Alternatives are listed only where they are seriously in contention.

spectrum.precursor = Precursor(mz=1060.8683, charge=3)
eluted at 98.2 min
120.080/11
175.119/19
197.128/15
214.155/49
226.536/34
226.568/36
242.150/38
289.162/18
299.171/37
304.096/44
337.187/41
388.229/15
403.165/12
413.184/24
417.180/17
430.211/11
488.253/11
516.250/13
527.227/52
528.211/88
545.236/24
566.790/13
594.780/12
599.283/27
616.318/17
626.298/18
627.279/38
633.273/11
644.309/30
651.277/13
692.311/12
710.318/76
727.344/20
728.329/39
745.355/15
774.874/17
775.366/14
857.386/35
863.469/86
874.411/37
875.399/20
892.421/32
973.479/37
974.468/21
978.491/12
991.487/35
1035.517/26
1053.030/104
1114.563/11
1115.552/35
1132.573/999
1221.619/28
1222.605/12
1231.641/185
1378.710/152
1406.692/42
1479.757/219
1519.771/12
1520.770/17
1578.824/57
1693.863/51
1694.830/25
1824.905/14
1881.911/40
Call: NYENKEPIEAVNFLIGQGDINEEIYLR
Probability correct: 90%
Other candidates: none close
Formula: C142H218N36O47 | Calculated mass: 3179.5775 Da | Precursor mass error: +1.7 ppm | Intensity explained: 12% | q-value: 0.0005 | From protein: ABC-type dipeptide/oligopeptide/nickel transport system, permease component (Ferpe_1460, H9UDD6) | Protein positions: 507-533 | Observed mass: 3179.583 Da | Stretches of unproven order: N1-P7, I8-A10, N12-F13, G16-Q17, G18-L26
Assignments:
mz,ion
120.080,F immonium
175.119,y1
594.780,b10 2+
644.309,b11 2+
774.874,b13 2+
857.386,b7-H2O
875.399,b7
1114.563,b20-NH3 2+
1221.619,y10
1378.710,y24-H2O 2+
1406.692,y12
1519.771,y13
1520.770,y13 isotope

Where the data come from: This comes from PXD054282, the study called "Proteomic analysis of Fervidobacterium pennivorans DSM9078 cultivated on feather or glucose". Source organism: Fervidobacterium pennivorans DSM 9078. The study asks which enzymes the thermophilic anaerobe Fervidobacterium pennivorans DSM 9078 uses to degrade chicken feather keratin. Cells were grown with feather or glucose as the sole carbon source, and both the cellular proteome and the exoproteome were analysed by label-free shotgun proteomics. Conditions of this sample: strain: DSM 9078; genome: CP003260. enzyme=trypsin. Analysis was carried out on Orbitrap Exploris 480.